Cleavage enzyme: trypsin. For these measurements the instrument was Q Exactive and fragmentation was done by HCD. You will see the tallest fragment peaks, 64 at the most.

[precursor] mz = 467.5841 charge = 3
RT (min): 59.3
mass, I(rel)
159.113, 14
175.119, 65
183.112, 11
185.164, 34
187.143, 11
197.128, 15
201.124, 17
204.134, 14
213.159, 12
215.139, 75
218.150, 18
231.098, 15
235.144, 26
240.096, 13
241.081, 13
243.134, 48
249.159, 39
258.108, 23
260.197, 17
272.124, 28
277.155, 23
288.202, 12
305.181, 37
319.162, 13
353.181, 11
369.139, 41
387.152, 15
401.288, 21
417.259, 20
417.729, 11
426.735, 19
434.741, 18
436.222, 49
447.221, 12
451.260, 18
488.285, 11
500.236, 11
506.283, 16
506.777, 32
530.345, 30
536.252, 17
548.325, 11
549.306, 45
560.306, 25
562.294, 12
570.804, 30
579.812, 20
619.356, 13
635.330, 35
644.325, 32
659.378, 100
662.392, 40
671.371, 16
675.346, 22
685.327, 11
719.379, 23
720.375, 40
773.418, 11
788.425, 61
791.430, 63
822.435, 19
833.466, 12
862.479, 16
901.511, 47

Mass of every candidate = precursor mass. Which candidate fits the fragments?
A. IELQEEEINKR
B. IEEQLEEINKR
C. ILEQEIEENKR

IEEQLEEINKR (B). Matching the b and y ions to the spectrum gives 8 for A, 11 for B and 5 for C.

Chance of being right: 99%
Fragment annotation: y5 at 659.38, a2 at 215.14, y1 at 175.12, y6 at 788.43, b2 at 243.13, y7 at 901.51, internal EEQ-H2O at 369.14, y10-H2O(2+) at 635.33, y8-NH3(2+) at 506.78, y10(2+) at 644.33, y4 at 530.35, y9-H2O(2+) at 570.80, y3 at 417.26, y9(2+) at 579.81, y7(2+) at 451.26, y8-H2O(2+) at 506.28, internal EEQ at 387.15, b4 at 500.24
Probable co-eluting peptide: AAELIMSAK, 2+, precursor 467.26. Ions: y2 at 218.15, b3 at 272.12, y3 at 305.18, y4 at 436.22, y5 at 549.31, y6 at 662.39, y7 at 791.43